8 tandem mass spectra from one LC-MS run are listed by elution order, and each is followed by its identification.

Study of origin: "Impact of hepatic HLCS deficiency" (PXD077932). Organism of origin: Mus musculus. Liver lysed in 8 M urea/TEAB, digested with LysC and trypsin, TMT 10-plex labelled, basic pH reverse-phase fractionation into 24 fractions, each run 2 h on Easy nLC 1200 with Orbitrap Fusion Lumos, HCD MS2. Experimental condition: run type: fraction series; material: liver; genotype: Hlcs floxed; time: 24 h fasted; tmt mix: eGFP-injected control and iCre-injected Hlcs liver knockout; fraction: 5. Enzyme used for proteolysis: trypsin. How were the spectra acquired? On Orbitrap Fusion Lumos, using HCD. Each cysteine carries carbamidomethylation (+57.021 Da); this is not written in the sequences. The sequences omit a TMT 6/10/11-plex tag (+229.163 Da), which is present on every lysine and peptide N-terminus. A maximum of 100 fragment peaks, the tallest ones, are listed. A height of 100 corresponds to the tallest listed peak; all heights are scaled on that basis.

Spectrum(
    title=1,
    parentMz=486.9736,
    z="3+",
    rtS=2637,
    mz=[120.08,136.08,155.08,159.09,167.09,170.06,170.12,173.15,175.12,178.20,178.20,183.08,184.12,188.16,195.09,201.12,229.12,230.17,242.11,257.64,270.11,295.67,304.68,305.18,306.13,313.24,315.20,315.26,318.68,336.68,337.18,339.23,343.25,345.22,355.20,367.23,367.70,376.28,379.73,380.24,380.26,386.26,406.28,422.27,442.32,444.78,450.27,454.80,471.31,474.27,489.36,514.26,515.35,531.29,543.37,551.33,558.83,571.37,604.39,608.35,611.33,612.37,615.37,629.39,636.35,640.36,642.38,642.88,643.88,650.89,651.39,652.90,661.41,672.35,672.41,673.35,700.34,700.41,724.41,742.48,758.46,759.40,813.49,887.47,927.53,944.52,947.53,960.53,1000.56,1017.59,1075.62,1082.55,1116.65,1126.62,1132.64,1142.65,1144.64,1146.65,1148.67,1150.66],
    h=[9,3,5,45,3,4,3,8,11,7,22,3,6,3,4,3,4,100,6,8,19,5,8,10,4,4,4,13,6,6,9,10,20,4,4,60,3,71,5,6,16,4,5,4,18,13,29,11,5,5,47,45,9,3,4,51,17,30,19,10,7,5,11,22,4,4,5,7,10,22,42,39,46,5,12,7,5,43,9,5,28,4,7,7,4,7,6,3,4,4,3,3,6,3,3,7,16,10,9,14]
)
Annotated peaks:
| m/z | ion |
|---|---|
| 376.28 | y1 +K |
| 380.26 | y4^2 +INR |
| 444.78 | y5^2 +E |
| 1017.59 | y6 +E |
| 1116.65 | y7 +V |
| 558.83 | y7^2 |
| 343.25 | b1 +I |
| 442.32 | b2 +V |
| 571.37 | b3 +E |
| 700.41 | b4 +E |
| 813.49 | b5 +I |
| 927.53 | b6 +N |
| 515.35 | y2-NH3 |
| 629.39 | y3-NH3 |
| 315.20 | y3-NH3^2 |
| 742.48 | y4-NH3 |
| 1000.56 | y6-NH3 |
| 315.26 | a1 |
| 543.37 | a3 |
| 672.41 | a4 |
| 230.17 | whole tag |
Best match: IVEEINRK (prob. 99%)
Mods: only the fixed ones
Formula: C59[13C]8H117N15[15N]2O18
Calculated mass: 1457.8972 Da
Error: +1.2 ppm
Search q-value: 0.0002
From protein: Fermitin family homolog 3 (Fermt3, Q8K1B8)
Protein positions: 49-56
Order not shown by the fragments: none
Likely interfering peptide: HM(+15.99)WPGDIK, charge 3, m/z 486.60; its peaks: y2 489.36, b2 514.26, y3 604.39, y4 661.41, b3 700.34, y5 758.46

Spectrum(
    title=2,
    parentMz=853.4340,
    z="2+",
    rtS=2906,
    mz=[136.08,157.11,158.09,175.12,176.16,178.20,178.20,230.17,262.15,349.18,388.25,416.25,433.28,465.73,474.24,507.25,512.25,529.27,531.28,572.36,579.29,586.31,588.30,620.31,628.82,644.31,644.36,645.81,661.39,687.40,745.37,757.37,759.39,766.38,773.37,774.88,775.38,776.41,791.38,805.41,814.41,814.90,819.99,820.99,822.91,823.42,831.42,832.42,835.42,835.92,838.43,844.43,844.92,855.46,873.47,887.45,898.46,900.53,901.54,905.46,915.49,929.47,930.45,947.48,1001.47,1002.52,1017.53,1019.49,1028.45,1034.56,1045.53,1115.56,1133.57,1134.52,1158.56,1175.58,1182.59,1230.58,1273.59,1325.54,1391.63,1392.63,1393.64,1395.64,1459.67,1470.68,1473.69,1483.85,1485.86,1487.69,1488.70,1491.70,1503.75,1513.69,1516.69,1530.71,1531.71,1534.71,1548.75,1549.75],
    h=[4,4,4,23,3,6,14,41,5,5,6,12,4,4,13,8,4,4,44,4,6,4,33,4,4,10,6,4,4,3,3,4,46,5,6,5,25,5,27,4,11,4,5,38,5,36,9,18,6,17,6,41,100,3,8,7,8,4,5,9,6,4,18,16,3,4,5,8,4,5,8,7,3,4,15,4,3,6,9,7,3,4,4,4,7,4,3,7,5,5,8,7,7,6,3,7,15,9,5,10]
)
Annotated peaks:
| m/z | ion |
|---|---|
| 175.12 | y1 +R |
| 262.15 | y2 +S |
| 349.18 | y3 +S |
| 507.25 | y5 +GT |
| 644.31 | y6 +H |
| 791.38 | y7 +F |
| 947.48 | y8 +R |
| 474.24 | y8^2 |
| 1175.58 | y10 +LD |
| 588.30 | y10^2 |
| 645.81 | y11^2 +D |
| 416.25 | b1 +W |
| 531.28 | b2 +D |
| 644.36 | b3 +L |
| 759.39 | b4 +D |
| 915.49 | b5 +R |
| 628.82 | b8^2 +FHG |
| 766.38 | b11^2 +TSS |
| 157.11 | y1-H2O |
| 158.09 | y1-NH3 |
| 773.37 | y7-H2O |
| 929.47 | y8-H2O |
| 930.45 | y8-NH3 |
| 465.73 | y8-NH3^2 |
| 1158.56 | y10-NH3 |
| 579.29 | y10-H2O^2 |
| 1273.59 | y11-NH3 |
| 898.46 | b5-NH3 |
| 1045.53 | b6-NH3 |
| 1182.59 | b7-NH3 |
| 620.31 | b8-NH3^2 |
| 757.37 | b11-H2O^2 |
| 388.25 | a1 |
| 844.43 | precursor-H2O^2 |
| 844.92 | precursor-NH3^2 |
| 230.17 | whole tag |
Best match: WDLDRFHGTSSR (prob. 99%)
Mods: only the fixed ones
Formula: C72[13C]4H113N22[15N]O22
Calculated mass: 1704.8535 Da
Error: -0.0 ppm
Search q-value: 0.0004
From protein: Carbamoyl-phosphate synthase [ammonia], mitochondrial (Cps1, Q8C196)
Protein positions: 776-787
Order not shown by the fragments: none

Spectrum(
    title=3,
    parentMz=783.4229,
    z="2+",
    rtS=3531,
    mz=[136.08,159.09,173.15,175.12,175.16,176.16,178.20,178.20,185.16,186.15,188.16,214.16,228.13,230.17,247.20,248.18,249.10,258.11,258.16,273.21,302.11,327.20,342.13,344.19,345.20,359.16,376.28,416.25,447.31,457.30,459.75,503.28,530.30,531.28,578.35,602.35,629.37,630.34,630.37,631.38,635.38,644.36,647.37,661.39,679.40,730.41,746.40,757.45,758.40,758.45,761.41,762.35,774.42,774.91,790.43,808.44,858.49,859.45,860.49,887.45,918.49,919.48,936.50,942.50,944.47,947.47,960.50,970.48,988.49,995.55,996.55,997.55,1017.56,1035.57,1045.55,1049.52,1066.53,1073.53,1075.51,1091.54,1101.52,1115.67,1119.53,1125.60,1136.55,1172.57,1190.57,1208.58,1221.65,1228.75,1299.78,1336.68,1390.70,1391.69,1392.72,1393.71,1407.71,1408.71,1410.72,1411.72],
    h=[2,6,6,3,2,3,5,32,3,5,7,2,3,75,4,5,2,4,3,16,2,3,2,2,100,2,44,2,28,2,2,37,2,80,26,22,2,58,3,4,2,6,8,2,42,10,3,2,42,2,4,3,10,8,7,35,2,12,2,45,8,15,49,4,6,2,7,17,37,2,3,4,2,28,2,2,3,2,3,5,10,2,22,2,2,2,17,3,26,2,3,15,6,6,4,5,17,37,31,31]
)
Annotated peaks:
| m/z | ion |
|---|---|
| 376.28 | y1 +K |
| 447.31 | y2 +A |
| 578.35 | y3 +M |
| 679.40 | y4 +T |
| 808.44 | y5 +E |
| 936.50 | y6 +Q |
| 1035.57 | y7 +V |
| 1221.65 | y8 +W |
| 345.20 | b1 +D |
| 531.28 | b2 +W |
| 630.34 | b3 +V |
| 758.40 | b4 +Q |
| 887.45 | b5 +E |
| 988.49 | b6 +T |
| 1119.53 | b7 +M |
| 1190.57 | b8 +A |
| 661.39 | y4-H2O |
| 790.43 | y5-H2O |
| 918.49 | y6-H2O |
| 919.48 | y6-NH3 |
| 459.75 | y6-H2O^2 |
| 1017.56 | y7-H2O |
| 970.48 | b6-H2O |
| 1101.52 | b7-H2O |
| 1172.57 | b8-H2O |
| 503.28 | a2 |
| 602.35 | a3 |
| 730.41 | a4 |
| 859.45 | a5 |
| 960.50 | a6 |
| 1091.54 | a7 |
| 774.42 | precursor-H2O^2 |
| 774.91 | precursor-NH3^2 |
| 228.13 | internal VQ |
| 258.11 | internal QE |
| 359.16 | internal QET |
| 159.09 | imm(W) |
| 230.17 | whole tag |
Best match: DWVQETMAK (prob. 99%)
Mods: only the fixed ones
Formula: C64[13C]8H114N14[15N]2O20S
Calculated mass: 1564.8325 Da
Error: -0.8 ppm
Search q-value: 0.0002
From protein: Haptoglobin (Hp, Q61646)
Protein positions: 338-346
Order not shown by the fragments: none

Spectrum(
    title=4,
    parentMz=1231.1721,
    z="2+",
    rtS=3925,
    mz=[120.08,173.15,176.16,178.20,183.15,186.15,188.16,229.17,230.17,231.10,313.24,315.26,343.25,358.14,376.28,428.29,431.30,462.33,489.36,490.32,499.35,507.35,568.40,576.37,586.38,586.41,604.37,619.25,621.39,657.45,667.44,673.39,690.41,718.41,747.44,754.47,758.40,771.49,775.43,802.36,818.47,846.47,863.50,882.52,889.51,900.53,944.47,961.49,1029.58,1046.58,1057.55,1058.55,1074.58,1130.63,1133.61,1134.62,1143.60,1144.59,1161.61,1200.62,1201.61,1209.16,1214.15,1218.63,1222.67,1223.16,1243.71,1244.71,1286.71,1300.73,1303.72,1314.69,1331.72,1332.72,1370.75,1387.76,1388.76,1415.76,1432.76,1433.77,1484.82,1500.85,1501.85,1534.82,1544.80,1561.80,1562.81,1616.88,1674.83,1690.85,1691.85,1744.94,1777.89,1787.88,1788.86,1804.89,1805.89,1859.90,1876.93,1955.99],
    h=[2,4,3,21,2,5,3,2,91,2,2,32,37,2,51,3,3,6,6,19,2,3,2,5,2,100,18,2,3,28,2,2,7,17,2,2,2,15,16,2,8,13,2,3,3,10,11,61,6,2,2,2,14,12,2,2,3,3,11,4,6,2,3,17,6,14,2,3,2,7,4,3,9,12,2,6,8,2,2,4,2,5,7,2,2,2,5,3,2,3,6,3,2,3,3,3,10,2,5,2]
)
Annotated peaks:
| m/z | ion |
|---|---|
| 376.28 | y1 +K |
| 489.36 | y2 +L |
| 586.41 | y3 +P |
| 657.45 | y4 +A |
| 771.49 | y5 +N |
| 900.53 | y6 +E |
| 1029.58 | y7 +E |
| 1130.63 | y8 +T |
| 1243.71 | y9 +I |
| 1300.73 | y10 +G |
| 1387.76 | y11 +S |
| 1500.85 | y12 +L |
| 343.25 | b1 +I |
| 490.32 | b2 +F |
| 604.37 | b3 +N |
| 718.41 | b4 +N |
| 775.43 | b5 +G |
| 846.47 | b6 +A |
| 961.49 | b7 +D |
| 1074.58 | b8 +L |
| 1161.61 | b9 +S |
| 1218.63 | b10 +G |
| 1331.72 | b11 +I |
| 1432.76 | b12 +T |
| 1561.80 | b13 +E |
| 1690.85 | b14 +E |
| 1804.89 | b15 +N |
| 568.40 | y3-H2O |
| 754.47 | y5-NH3 |
| 882.52 | y6-H2O |
| 758.40 | b5-NH3 |
| 944.47 | b7-NH3 |
| 1057.55 | b8-NH3 |
| 1143.60 | b9-H2O |
| 1144.59 | b9-NH3 |
| 1200.62 | b10-H2O |
| 1201.61 | b10-NH3 |
| 1314.69 | b11-NH3 |
| 1787.88 | b15-NH3 |
| 315.26 | a1 |
| 462.33 | a2 |
| 576.37 | a3 |
| 690.41 | a4 |
| 747.44 | a5 |
| 818.47 | a6 |
| 1046.58 | a8 |
| 1133.61 | a9 |
| 1303.72 | a11 |
| 1222.67 | precursor-NH3^2 |
| 231.10 | internal TE |
| 358.14 | internal NGAD |
| 120.08 | imm(F) |
| 230.17 | whole tag |
| 1058.55 | b8-NH3 M+1 |
| 1134.62 | a9 M+1 |
| 1223.16 | precursor-NH3^2 M+1 |
| 1244.71 | y9 M+1 |
| 1332.72 | b11 M+1 |
| 1388.76 | y11 M+1 |
| 1501.85 | y12 M+1 |
| 1691.85 | b14 M+1 |
Best match: IFNNGADLSGITEENAPLK (prob. 99%)
Mods: only the fixed ones
Formula: C103[13C]8H179N25[15N]2O35
Calculated mass: 2460.3266 Da
Error: +1.2 ppm
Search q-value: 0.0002
Order not shown by the fragments: none

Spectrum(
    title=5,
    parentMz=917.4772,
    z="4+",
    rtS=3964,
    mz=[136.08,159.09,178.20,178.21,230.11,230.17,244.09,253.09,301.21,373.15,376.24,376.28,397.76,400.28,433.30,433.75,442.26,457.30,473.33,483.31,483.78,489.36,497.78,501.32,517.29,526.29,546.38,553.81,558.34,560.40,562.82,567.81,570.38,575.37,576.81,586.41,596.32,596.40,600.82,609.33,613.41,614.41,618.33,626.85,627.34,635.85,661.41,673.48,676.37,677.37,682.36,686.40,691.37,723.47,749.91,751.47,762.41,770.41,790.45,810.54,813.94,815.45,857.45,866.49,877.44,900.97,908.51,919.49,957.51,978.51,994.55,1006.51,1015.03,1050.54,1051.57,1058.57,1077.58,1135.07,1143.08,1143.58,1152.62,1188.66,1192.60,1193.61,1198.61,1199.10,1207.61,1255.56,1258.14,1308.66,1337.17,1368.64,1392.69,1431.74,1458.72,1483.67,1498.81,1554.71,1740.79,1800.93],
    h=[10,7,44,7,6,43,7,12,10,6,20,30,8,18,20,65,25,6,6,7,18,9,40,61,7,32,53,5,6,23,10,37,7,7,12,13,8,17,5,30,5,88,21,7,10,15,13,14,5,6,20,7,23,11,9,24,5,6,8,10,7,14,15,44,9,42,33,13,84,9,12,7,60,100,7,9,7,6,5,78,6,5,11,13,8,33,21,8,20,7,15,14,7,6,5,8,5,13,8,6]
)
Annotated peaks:
| m/z | ion |
|---|---|
| 376.28 | y1 +K |
| 433.30 | y2 +G |
| 546.38 | y3 +I |
| 661.41 | y4 +D |
| 790.45 | y5 +E |
| 919.49 | y6 +E |
| 676.37 | y9^2 +YLR |
| 1498.81 | y10 +F |
| 749.91 | y10^2 |
| 813.94 | y11^2 +Q |
| 857.45 | y12^2 +S |
| 1800.93 | y13 +S |
| 900.97 | y13^2 |
| 957.51 | y14^2 +L |
| 1015.03 | y15^2 +D |
| 1050.54 | y16^2 +A |
| 1143.58 | y17^2 +W |
| 1207.61 | y18^2 +Q |
| 1258.14 | y19^2 +T |
| 1308.66 | y20^2 +T |
| 1337.17 | y21^2 +G |
| 1458.72 | y23^2 +DQ |
| 301.21 | b1 +A |
| 400.28 | b2 +V |
| 501.32 | b3 +T |
| 614.41 | b4 +L |
| 751.47 | b5 +H |
| 376.24 | b5^2 |
| 866.49 | b6 +D |
| 433.75 | b6^2 |
| 994.55 | b7 +Q |
| 497.78 | b7^2 |
| 1051.57 | b8 +G |
| 526.29 | b8^2 |
| 1152.62 | b9 +T |
| 576.81 | b9^2 |
| 627.34 | b10^2 +T |
| 691.37 | b11^2 +Q |
| 877.44 | b14^2 +WAD |
| 1058.57 | y7-NH3 |
| 1006.51 | y15-NH3^2 |
| 1135.07 | y17-NH3^2 |
| 1198.61 | y18-H2O^2 |
| 1199.10 | y18-NH3^2 |
| 1392.69 | y22-NH3^2 |
| 483.31 | b3-H2O |
| 596.40 | b4-H2O |
| 517.29 | b8-H2O^2 |
| 567.81 | b9-H2O^2 |
| 618.33 | b10-H2O^2 |
| 682.36 | b11-H2O^2 |
| 473.33 | a3 |
| 586.41 | a4 |
| 723.47 | a5 |
| 230.11 | internal TQ |
| 244.09 | internal DQ |
| 253.09 | internal HD |
| 373.15 | internal WAD |
| 136.08 | imm(Y) |
| 159.09 | imm(W) |
| 230.17 | whole tag |
Best match: AVTLHDQGTTQWADLSSQFYLREEDIGK (prob. 99%)
Mods: only the fixed ones
Formula: C157[13C]8H254N40[15N]2O52
Calculated mass: 3665.8731 Da
Error: +1.8 ppm
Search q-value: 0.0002
From protein: Ubiquitin-like modifier-activating enzyme 1 (Uba1, Q02053)
Protein positions: 98-125
Order not shown by the fragments: Y20-R22
Likely interfering peptide: SQIQEYVDYNGGAGVQHIALK, charge 3, m/z 916.83; its peaks: y2 489.36, b3 558.34, y3 560.40, y4 673.48, b4 686.40, y5 810.54, b5 815.45, b6 978.51, b7 1077.58, b8 1192.60

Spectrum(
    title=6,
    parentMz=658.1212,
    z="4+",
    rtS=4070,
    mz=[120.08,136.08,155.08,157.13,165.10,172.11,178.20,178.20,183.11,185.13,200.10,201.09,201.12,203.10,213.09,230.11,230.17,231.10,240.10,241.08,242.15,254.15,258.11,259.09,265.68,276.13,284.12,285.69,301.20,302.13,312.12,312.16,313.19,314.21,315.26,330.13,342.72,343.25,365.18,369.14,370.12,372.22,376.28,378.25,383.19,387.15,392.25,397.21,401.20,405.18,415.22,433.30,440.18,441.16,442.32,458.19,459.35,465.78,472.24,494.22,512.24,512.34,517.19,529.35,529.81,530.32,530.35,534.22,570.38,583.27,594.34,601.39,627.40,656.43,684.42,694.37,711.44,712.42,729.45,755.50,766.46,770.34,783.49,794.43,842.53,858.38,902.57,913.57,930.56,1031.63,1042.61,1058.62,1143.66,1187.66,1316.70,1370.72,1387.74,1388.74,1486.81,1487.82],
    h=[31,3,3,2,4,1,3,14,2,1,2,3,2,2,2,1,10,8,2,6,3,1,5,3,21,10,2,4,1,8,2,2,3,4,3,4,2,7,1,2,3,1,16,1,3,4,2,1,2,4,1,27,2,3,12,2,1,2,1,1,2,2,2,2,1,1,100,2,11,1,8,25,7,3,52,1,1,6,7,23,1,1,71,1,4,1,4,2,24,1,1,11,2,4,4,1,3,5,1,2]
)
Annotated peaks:
| m/z | ion |
|---|---|
| 376.28 | y1 +K |
| 433.30 | y2 +G |
| 530.35 | y3 +P |
| 265.68 | y3^2 |
| 601.39 | y4 +A |
| 301.20 | y4^2 |
| 729.45 | y5 +Q |
| 842.53 | y6 +L |
| 913.57 | y7 +A |
| 1042.61 | y8 +E |
| 1143.66 | y9 +T |
| 343.25 | b1 +L |
| 442.32 | b2 +V |
| 570.38 | b3 +Q |
| 627.40 | b4 +G |
| 684.42 | b5 +G |
| 783.49 | b6 +V |
| 930.56 | b7 +F |
| 1058.62 | b8 +Q |
| 1187.66 | b9 +E |
| 1316.70 | b10 +E |
| 1387.74 | b11 +A |
| 1486.81 | b12 +V |
| 512.34 | y3-H2O |
| 712.42 | y5-NH3 |
| 766.46 | b6-NH3 |
| 1370.72 | b11-NH3 |
| 315.26 | a1 |
| 656.43 | a5 |
| 755.50 | a6 |
| 902.57 | a7 |
| 155.08 | internal PG |
| 157.13 | internal AL-CO |
| 172.11 | internal QA-CO |
| 183.11 | internal VT-H2O |
| 185.13 | internal AL |
| 200.10 | internal QA |
| 201.09 | internal EA |
| 201.12 | internal VT |
| 203.10 | internal TE-CO |
| 213.09 | internal TE-H2O |
| 230.11 | internal QE-CO |
| 231.10 | internal TE |
| 240.10 | internal QE-H2O |
| 241.08 | internal EE-H2O |
| 242.15 | internal LQ |
| 258.11 | internal QE |
| 259.09 | internal EE |
| 276.13 | internal FQ |
| 284.12 | internal TEA-H2O |
| 302.13 | internal TEA |
| 312.12 | internal EEA-H2O |
| 313.19 | internal ALQ |
| 330.13 | internal EEA |
| 369.14 | internal QEE-H2O |
| 387.15 | internal QEE |
| 401.20 | internal EAVT |
| 405.18 | internal FQE |
| 415.22 | internal TEAL |
| 458.19 | internal QEEA |
| 534.22 | internal FQEE |
| 120.08 | imm(F) |
| 230.17 | whole tag |
| 1487.82 | b12 M+1 |
Best match: LVQGGVFQEEAVTEALQAPGK (prob. 99%)
Mods: only the fixed ones
Formula: C112[13C]8H195N27[15N]2O36
Calculated mass: 2628.4529 Da
Error: +1.1 ppm
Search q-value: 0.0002
From protein: 5-oxoprolinase (Oplah, Q8K010)
Protein positions: 886-906
Order not shown by the fragments: none

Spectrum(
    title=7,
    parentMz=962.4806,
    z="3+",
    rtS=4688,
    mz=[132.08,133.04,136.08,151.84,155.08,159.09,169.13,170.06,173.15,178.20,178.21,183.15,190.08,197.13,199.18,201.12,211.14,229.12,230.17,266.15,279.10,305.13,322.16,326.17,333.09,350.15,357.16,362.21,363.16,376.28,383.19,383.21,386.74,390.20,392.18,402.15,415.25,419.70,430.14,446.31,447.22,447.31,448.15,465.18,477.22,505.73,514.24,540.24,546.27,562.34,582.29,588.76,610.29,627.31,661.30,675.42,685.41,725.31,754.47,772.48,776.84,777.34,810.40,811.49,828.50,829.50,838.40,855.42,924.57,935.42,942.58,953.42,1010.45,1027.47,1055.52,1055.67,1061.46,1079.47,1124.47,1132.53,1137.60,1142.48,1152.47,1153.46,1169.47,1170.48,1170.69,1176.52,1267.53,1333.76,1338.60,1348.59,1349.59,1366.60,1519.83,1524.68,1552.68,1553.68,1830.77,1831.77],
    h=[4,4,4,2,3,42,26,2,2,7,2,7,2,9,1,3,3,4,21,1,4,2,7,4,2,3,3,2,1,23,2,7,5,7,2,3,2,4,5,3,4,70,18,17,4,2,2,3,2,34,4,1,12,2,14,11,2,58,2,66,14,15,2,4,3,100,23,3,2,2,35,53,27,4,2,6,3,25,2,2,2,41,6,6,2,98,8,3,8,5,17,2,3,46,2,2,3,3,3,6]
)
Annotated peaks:
| m/z | ion |
|---|---|
| 376.28 | y1 +K |
| 447.31 | y2 +A |
| 562.34 | y3 +D |
| 675.42 | y4 +L |
| 772.48 | y5 +P |
| 386.74 | y5^2 |
| 829.50 | y6 +G |
| 415.25 | y6^2 |
| 942.58 | y7 +I |
| 1055.67 | y8 +I |
| 1170.69 | y9 +D |
| 1333.76 | y10 +Y |
| 1519.83 | y11 +W |
| 390.20 | b1 +C |
| 447.22 | b2 +G |
| 610.29 | b3 +Y |
| 725.31 | b4 +D |
| 838.40 | b5 +L |
| 953.42 | b6 +D |
| 1010.45 | b7 +G |
| 1170.48 | b8 +C |
| 1267.53 | b9 +P |
| 1366.60 | b10 +V |
| 1552.68 | b11 +W |
| 1830.77 | b13 +YD |
| 754.47 | y5-H2O |
| 811.49 | y6-H2O |
| 924.57 | y7-H2O |
| 935.42 | b6-H2O |
| 1152.47 | b8-H2O |
| 1348.59 | b10-H2O |
| 362.21 | a1 |
| 582.29 | a3 |
| 810.40 | a5 |
| 1142.48 | a8 |
| 1338.60 | a10 |
| 1524.68 | a11 |
| 155.08 | internal GP |
| 169.13 | internal PV-CO |
| 183.15 | internal PL-CO |
| 197.13 | internal PV |
| 201.12 | internal DL-CO |
| 211.14 | internal PL |
| 229.12 | internal DL |
| 279.10 | internal YD |
| 322.16 | internal WY-CO |
| 326.17 | internal PLD |
| 333.09 | internal DGC |
| 350.15 | internal WY |
| 357.16 | internal CPV |
| 383.19 | internal GPLD |
| 383.21 | internal PVW |
| 392.18 | internal YDL |
| 430.14 | internal DGCP |
| 465.18 | internal WYD |
| 546.27 | internal PVWY |
| 661.30 | internal PVWYD |
| 133.04 | imm(C(cam)) |
| 136.08 | imm(Y) |
| 159.09 | imm(W) |
| 230.17 | whole tag |
| 1153.46 | b8-H2O M+1 |
| 1349.59 | b10-H2O M+1 |
| 1553.68 | b11 M+1 |
| 1831.77 | b13 M+1 |
Best match: CGYDLDGCPVWYDIIGPLDAK (prob. 99%)
Mods: only the fixed ones
Formula: C125[13C]8H199N27[15N]2O38S2
Calculated mass: 2884.4181 Da
Error: +0.6 ppm
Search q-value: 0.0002
From protein: SEC14-like protein 2 (Sec14l2, Q99J08)
Protein positions: 89-109
Order not shown by the fragments: none

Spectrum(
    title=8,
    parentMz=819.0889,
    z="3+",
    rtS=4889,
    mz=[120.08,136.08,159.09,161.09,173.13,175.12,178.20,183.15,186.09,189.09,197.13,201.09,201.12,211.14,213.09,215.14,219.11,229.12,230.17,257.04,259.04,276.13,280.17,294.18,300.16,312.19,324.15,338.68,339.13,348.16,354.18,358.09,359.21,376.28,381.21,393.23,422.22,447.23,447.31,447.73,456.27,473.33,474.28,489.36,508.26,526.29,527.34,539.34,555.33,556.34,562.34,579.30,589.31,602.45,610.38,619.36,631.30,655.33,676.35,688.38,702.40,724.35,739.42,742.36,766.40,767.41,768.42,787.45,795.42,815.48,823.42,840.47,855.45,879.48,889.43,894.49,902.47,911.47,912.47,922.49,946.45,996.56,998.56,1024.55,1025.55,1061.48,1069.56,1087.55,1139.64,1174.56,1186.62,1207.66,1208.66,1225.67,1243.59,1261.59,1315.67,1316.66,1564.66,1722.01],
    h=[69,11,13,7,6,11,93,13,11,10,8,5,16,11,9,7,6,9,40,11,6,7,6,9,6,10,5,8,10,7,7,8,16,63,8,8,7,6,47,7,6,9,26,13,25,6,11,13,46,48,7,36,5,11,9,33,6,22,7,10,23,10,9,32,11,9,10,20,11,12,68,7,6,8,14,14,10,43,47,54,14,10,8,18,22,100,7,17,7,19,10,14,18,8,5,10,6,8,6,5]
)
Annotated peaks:
| m/z | ion |
|---|---|
| 175.12 | y1 +R |
| 474.28 | y3 +WI |
| 589.31 | y4 +D |
| 688.38 | y5 +V |
| 787.45 | y6 +V |
| 902.47 | y7 +D |
| 1087.55 | y9 +NA |
| 1186.62 | y10 +V |
| 1315.67 | y11 +E |
| 393.23 | b1 +Y |
| 508.26 | b2 +D |
| 579.30 | b3 +A |
| 676.35 | b4 +P |
| 823.42 | b5 +F |
| 922.49 | b6 +V |
| 1069.56 | b7 +F |
| 795.42 | a5 |
| 894.49 | a6 |
| 300.16 | internal AEV |
| 348.16 | internal FAE |
| 120.08 | imm(F) |
| 136.08 | imm(Y) |
| 159.09 | imm(W) |
| 230.17 | whole tag |
| 1316.66 | y11 M+1 |
Best match: YDAPFVFAEVNADVVDWIR (prob. 99%)
Mods: only the fixed ones
Formula: C113[13C]4H168N25[15N]O32
Calculated mass: 2454.2423 Da
Error: +1.1 ppm
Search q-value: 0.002
From protein: Protein-glutamine gamma-glutamyltransferase 2 (Tgm2, P21981)
Protein positions: 388-406
Order not shown by the fragments: N11-A12, W17-I18